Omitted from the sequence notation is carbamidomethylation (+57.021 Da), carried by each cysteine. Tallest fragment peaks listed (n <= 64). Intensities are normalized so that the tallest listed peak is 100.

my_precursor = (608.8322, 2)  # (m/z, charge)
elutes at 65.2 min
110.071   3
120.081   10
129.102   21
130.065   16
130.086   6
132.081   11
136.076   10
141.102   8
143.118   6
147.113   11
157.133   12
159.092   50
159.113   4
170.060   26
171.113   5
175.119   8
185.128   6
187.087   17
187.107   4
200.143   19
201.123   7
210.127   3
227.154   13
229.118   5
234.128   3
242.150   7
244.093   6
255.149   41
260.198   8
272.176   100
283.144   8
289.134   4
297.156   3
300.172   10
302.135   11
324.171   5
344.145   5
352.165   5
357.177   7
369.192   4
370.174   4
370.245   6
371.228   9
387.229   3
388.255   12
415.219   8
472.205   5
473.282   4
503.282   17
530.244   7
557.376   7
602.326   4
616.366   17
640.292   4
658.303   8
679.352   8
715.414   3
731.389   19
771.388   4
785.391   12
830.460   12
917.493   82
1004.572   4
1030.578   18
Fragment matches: 147.113 (y1), 260.198 (y2), 388.255 (y3), 503.282 (y4), 616.366 (y5), 731.389 (y6), 830.460 (y7), 917.493 (y8), 1030.578 (y9), 300.172 (b2), 129.102 (y1-H2O), 130.086 (y1-NH3), 370.245 (y3-H2O), 371.228 (y3-NH3), 369.192 (b3-H2O), 272.176 (a2), 159.113 (internal SV-CO), 187.107 (internal SV), 201.123 (internal IS), 229.118 (internal DI), 242.150 (internal QL), 244.093 (internal DQ), 302.135 (internal SVD), 344.145 (internal DID), 357.177 (internal IDQ), 415.219 (internal ISVD), 472.205 (internal DIDQ), 159.092 (imm(W))
Rank 1: WISVDIDQLK
How sure: 0.99
Modifications: none; Monoisotopic mass: 1215.6499 Da; Intensity explained: 60%; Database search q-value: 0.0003; Measured neutral mass: 1215.650 Da; Order not shown by the fragments: none

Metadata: The sample was digested using trypsin. Instrument: Orbitrap Exploris 480, HCD.